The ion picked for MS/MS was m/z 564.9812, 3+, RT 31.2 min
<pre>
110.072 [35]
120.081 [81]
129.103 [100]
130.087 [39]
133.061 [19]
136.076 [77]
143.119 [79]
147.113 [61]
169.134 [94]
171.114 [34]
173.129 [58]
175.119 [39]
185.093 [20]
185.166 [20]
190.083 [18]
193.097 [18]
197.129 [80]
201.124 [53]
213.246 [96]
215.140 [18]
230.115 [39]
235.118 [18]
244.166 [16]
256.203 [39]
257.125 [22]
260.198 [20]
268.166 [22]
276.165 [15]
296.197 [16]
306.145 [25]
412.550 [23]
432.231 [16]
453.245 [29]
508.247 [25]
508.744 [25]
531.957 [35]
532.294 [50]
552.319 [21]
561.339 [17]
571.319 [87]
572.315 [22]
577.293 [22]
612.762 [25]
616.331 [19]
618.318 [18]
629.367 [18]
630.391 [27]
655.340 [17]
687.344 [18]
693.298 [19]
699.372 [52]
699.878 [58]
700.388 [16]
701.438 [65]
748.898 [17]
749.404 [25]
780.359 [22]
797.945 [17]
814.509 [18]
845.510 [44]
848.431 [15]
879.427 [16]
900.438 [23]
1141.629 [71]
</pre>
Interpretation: VPVAGQPDDIANQIKK
Estimated probability: 0.90
Modifications: none
Cleavages seen: 8 of 15
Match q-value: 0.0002
Source protein: Myxovirus (Influenza virus) resistance G isoform X1 (mxg, A0A8M3APM4)
Neutral mass: 1691.922 Da
Order not fixed by the main ion series: A4-Q6, P7-D9, N12-K15
What each peak is: {"129.103": "y1-H2O", "130.087": "y1-NH3", "147.113": "y1", "169.134": "a2", "197.129": "b2", "257.125": "int(AGQ)", "268.166": "int(PVA)", "296.197": "b3", "453.245": "int(PVAGQ)", "531.957": "y15 3+", "532.294": "y15 3+ isotope", "552.319": "b6", "571.319": "y10 2+", "630.391": "y5", "655.340": "y12-NH3 2+", "699.372": "y13 2+", "699.878": "y13 2+ isotope", "701.438": "y6", "748.898": "y14 2+", "749.404": "y14 2+ isotope", "814.509": "y7", "879.427": "b9", "1141.629": "y10"}

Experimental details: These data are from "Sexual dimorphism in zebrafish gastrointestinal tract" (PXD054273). Species: Danio rerio. Experimental condition: material: gastrointestinal tract. Proteins were cut into peptides with trypsin. Instrument: Q Exactive HF, HCD.